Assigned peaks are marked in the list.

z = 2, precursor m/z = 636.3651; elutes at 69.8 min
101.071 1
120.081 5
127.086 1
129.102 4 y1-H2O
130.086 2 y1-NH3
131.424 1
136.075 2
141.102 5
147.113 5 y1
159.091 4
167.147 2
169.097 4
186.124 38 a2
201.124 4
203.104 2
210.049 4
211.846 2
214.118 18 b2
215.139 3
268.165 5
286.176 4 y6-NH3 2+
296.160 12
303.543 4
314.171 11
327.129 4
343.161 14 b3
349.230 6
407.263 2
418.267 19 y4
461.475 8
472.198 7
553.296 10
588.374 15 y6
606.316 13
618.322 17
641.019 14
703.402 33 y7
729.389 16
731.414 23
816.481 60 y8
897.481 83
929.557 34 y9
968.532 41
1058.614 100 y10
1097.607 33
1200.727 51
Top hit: NVELLDAVSALK (prob. 0.99)
Modified residues: none | Formula: C56H98N14O19 | Calculated mass: 1270.7133 Da | Precursor error: +1.9 ppm | Explained intensity: 46% | Bonds covered: 7 of 11 | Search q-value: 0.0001 | Source protein: Uncharacterized protein (CHLRE_01g061077v5, A8JCS8) | Position in protein: 90-101 | Species: Chlamydomonas reinhardtii | Measured neutral mass: 1270.716 Da | Order taken from the database: N1-V2, A7-V8, S9-L11

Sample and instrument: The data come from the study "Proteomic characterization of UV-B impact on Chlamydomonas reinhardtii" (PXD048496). Biological source: Chlamydomonas reinhardtii. Conditions of this sample: material: cells, membrane-enriched pellet; treatment: control (UV-B blocked); time: 16 h; medium: High Salt Medium. Digested with trypsin. Data were collected on Q Exactive HF.